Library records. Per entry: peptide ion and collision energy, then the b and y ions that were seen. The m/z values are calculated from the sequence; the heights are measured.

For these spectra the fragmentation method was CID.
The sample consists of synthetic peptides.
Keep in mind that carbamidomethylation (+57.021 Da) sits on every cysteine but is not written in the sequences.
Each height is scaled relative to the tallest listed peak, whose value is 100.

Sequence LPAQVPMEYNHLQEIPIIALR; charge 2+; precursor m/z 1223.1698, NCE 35
- 359.240|3 [y3]
- 410.240|3 [b4]
- 472.324|5 [y4]
- 509.308|12 [b5]
- 585.408|2 [y5]
- 651.898|1 [y11++]
- 682.461|72 [y6]
- 737.401|3 [b7]
- 790.451|2 [y13++]
- 795.545|24 [y7]
- 825.901|1 [b14++]
- 866.444|6 [b8]
- 882.443|2 [b15++]
- 920.493|2 [y15++]
- 924.588|15 [y8]
- 930.969|2 [b16++]
- 969.019|100 [y16++]
- 987.511|2 [b17++]
- 1018.554|22 [y17++]
- 1029.507|3 [b9]
- 1044.053|3 [b18++]
- 1052.646|31 [y9]
- 1079.572|3 [b19++]
- 1082.583|24 [y18++]
- 1118.101|54 [y19++]
- 1136.114|3 [b20++]
- 1143.550|6 [b10]
- 1165.730|27 [y10]
- 1166.628|38 [y20++]
- 1280.609|10 [b11]
- 1302.789|20 [y11]
- 1393.693|16 [b12]
- 1416.832|17 [y12]
- 1521.752|7 [b13]
- 1579.896|19 [y13]
- 1650.794|15 [b14]
- 1708.938|6 [y14]
- 1763.879|42 [b15]
- 1839.979|2 [y15]
- 1860.931|2 [b16]
- 1937.031|70 [y16]
- 1974.015|2 [b17]

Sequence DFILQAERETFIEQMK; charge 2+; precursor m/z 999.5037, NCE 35
- 376.187|11 [b3]
- 406.212|11 [y3]
- 489.271|5 [b4]
- 535.254|34 [y4]
- 551.780|2 [b9++]
- 591.303|2 [y9++]
- 602.304|8 [b10++]
- 617.329|3 [b5]
- 648.339|24 [y5]
- 675.838|6 [b11++]
- 688.366|6 [b6]
- 691.343|4 [y11++]
- 732.380|7 [b12++]
- 755.372|10 [y12++]
- 795.407|24 [y6]
- 796.901|13 [b13++]
- 811.914|14 [y13++]
- 817.409|5 [b7]
- 860.931|4 [b14++]
- 868.456|20 [y14++]
- 896.455|20 [y7]
- 926.451|16 [b15++]
- 941.990|100 [y15++]
- 973.510|20 [b8]
- 1025.497|10 [y8]
- 1102.553|25 [b9]
- 1181.598|30 [y9]
- 1203.600|45 [b10]
- 1310.641|11 [y10]
- 1350.669|60 [b11]
- 1381.678|21 [y11]
- 1463.753|92 [b12]
- 1509.737|9 [y12]
- 1592.796|66 [b13]
- 1622.821|8 [y13]
- 1720.854|30 [b14]
- 1851.895|16 [b15]

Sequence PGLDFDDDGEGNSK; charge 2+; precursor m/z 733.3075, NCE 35
- 234.145|4 [y2]
- 268.166|11 [b3]
- 348.188|2 [y3]
- 353.654|1 [y7++]
- 383.193|62 [b4]
- 405.209|24 [y4]
- 468.681|1 [y9++]
- 530.261|17 [b5]
- 534.252|4 [y5]
- 542.215|3 [y10++]
- 591.273|68 [y6]
- 599.728|5 [y11++]
- 645.288|51 [b6]
- 656.270|4 [y12++]
- 684.781|4 [y13++]
- 706.300|58 [y7]
- 760.315|40 [b7]
- 821.327|69 [y8]
- 875.342|50 [b8]
- 932.363|1 [b9]
- 936.354|65 [y9]
- 1061.406|17 [b10]
- 1083.422|100 [y10]
- 1118.427|3 [b11]
- 1198.449|50 [y11]
- 1232.470|6 [b12]
- 1311.534|14 [y12]
- 1319.502|4 [b13]
- 1368.555|19 [y13]

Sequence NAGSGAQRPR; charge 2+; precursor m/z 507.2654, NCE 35
- 175.119|15 [y1]
- 186.087|24 [b2]
- 243.109|24 [b3]
- 272.172|51 [y2]
- 314.188|10 [y5++]
- 330.141|5 [b4]
- 342.699|12 [y6++]
- 371.683|10 [b8++]
- 386.215|100 [y7++]
- 387.162|15 [b5]
- 414.725|41 [y8++]
- 420.210|7 [b9++]
- 428.273|12 [y3]
- 450.244|46 [y9++]
- 458.199|17 [b6]
- 556.331|10 [y4]
- 586.258|17 [b7]
- 627.369|10 [y5]
- 684.390|15 [y6]
- 742.359|46 [b8]
- 771.422|73 [y7]
- 828.443|29 [y8]
- 839.412|12 [b9]

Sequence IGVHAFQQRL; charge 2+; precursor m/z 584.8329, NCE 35
- 270.181|2 [b3]
- 288.203|3 [y2]
- 381.716|2 [y6++]
- 407.240|16 [b4]
- 416.262|7 [y3]
- 441.235|5 [b8++]
- 450.246|100 [y7++]
- 478.277|20 [b5]
- 499.780|18 [y8++]
- 519.286|31 [b9++]
- 528.291|63 [y9++]
- 544.320|16 [y4]
- 625.346|7 [b6]
- 691.389|41 [y5]
- 753.404|7 [b7]
- 762.426|62 [y6]
- 881.463|3 [b8]
- 899.485|16 [y7]
- 1037.564|1 [b9]

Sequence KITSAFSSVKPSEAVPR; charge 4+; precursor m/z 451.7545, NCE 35
- 175.119|4 [y1]
- 272.172|52 [y2]
- 324.689|17 [b6++]
- 357.205|9 [y10+++]
- 368.205|17 [b7++]
- 371.240|13 [y3]
- 386.216|48 [y11+++]
- 430.266|9 [b4]
- 435.238|35 [y12+++]
- 478.593|13 [b14+++]
- 491.788|35 [y9++]
- 501.303|48 [b5]
- 511.615|17 [b15+++]
- 535.304|35 [y10++]
- 559.305|4 [y16+++]
- 578.820|100 [y11++]
- 648.372|22 [b6]
- 681.867|26 [b13++]
- 717.385|43 [b14++]

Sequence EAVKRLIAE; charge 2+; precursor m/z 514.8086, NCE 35
- 148.060|8 [y1]
- 201.087|15 [b2]
- 219.098|33 [y2]
- 292.679|3 [b5++]
- 300.155|5 [b3]
- 332.182|6 [y3]
- 349.221|3 [b6++]
- 365.235|12 [y6++]
- 405.763|11 [b7++]
- 414.769|58 [y7++]
- 428.250|15 [b4]
- 441.282|58 [b8++]
- 445.266|9 [y4]
- 450.287|82 [y8++]
- 584.352|14 [b5]
- 601.367|47 [y5]
- 697.436|100 [b6]
- 729.462|52 [y6]
- 810.520|29 [b7]
- 828.530|21 [y7]
- 881.557|12 [b8]
- 899.567|2 [y8]

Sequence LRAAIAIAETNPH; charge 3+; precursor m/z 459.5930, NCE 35
- 156.077|3 [y1]
- 253.130|13 [y2]
- 298.698|9 [b6++]
- 299.135|6 [y5++]
- 334.654|55 [y6++]
- 341.230|31 [b3]
- 355.240|83 [b7++]
- 367.172|21 [y3]
- 390.758|86 [b8++]
- 391.196|66 [y7++]
- 412.267|3 [b4]
- 426.714|5 [y8++]
- 468.220|50 [y4]
- 483.256|2 [y9++]
- 505.803|46 [b10++]
- 525.351|7 [b5]
- 554.293|6 [y11++]
- 562.825|17 [b11++]
- 596.388|63 [b6]
- 597.263|100 [y5]
- 668.300|58 [y6]
- 709.472|50 [b7]
- 780.509|5 [b8]
- 781.384|6 [y7]